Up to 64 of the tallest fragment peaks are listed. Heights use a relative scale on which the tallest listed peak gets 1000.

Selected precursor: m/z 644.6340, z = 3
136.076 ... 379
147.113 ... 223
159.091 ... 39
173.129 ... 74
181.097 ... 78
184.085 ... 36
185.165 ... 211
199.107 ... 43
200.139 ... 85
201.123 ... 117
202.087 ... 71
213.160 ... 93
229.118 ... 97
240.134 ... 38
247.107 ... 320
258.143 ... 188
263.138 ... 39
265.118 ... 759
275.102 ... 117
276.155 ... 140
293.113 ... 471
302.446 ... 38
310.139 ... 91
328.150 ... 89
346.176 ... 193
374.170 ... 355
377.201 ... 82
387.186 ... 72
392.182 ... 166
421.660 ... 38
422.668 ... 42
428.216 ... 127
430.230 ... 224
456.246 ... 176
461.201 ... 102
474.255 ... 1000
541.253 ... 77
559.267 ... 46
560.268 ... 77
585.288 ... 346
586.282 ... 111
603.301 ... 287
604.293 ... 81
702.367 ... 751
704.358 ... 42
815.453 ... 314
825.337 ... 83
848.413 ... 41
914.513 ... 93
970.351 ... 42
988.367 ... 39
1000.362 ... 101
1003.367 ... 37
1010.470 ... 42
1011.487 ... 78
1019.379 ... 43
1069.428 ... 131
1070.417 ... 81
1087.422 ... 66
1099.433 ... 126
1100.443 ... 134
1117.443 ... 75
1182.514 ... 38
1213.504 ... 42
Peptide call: EYVLPSFEVIVEPTEK with an iron(III) ion in place of three protons (+52.911 Da) (unlocalised) 90%
Source protein: Complement C3 (C3, P01024)
Protein's organism: Homo sapiens
Observed mass: 1930.880 Da
Explained peaks: 147.113 y1; 276.155 y2; 377.201 y3; 474.255 y4; 603.301 y5; 702.367 y6; 815.453 y7; 914.513 y8; 293.113 b2; 392.182 b3; 1117.443 b9; 258.143 y2-H2O; 456.246 y4-H2O; 229.118 y4-NH3++; 585.288 y5-H2O; 275.102 b2-H2O; 374.170 b3-H2O; 1000.362 b8-H2O; 1099.433 b9-H2O; 265.118 a2; 181.097 internal PT-H2O; 185.165 internal VL-CO; 199.107 internal PT; 213.160 internal VL; 263.138 internal YV; 310.139 internal EPT-H2O; 328.150 internal EPT; 136.076 imm. Y; 1100.443 b9-H2O isotope

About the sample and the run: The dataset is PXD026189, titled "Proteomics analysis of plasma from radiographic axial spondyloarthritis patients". Source species: Homo sapiens. Recorded for this sample: material: depleted plasma; time: baseline; treatment: none (pre-treatment); clinical group: axial spondyloarthritis, non-responder. Digestion of the proteins employed trypsin. MS used: Q Exactive HF.